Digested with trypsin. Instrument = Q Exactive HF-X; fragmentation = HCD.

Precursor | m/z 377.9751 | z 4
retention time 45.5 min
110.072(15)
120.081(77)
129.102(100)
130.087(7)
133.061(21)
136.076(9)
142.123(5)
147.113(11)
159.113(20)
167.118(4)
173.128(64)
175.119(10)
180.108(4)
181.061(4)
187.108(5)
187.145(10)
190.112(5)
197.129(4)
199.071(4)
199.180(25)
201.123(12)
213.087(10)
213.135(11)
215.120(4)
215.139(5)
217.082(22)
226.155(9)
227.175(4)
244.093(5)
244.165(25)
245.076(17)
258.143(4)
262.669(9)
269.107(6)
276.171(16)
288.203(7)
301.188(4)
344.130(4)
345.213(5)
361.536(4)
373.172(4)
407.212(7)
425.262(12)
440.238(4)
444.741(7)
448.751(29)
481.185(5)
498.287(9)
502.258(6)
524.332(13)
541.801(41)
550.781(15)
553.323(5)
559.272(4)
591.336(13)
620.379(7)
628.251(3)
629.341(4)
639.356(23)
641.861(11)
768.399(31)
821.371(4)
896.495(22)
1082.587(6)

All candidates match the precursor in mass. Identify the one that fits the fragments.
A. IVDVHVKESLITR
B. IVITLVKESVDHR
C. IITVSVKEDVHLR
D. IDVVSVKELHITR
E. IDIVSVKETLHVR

The answer is C. Ion matches (b and y): 2 for A, 4 for B, 17 for C, 2 for D and 3 for E.

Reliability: 99%
Ion assignments:
immonium H: 110.072
y1: 175.119
a2: 199.180
y3++: 213.135
b2: 227.175
y4++: 262.669
y2: 288.203
y9+++: 361.536
internal KED: 373.172
y3: 425.262
y7-NH3++: 440.238
y7++: 448.751
y8++: 498.287
y4: 524.332
y9++: 541.801
y10++: 591.336
y5: 639.356
y11++: 641.861
y6: 768.399
y7: 896.495
y9: 1082.587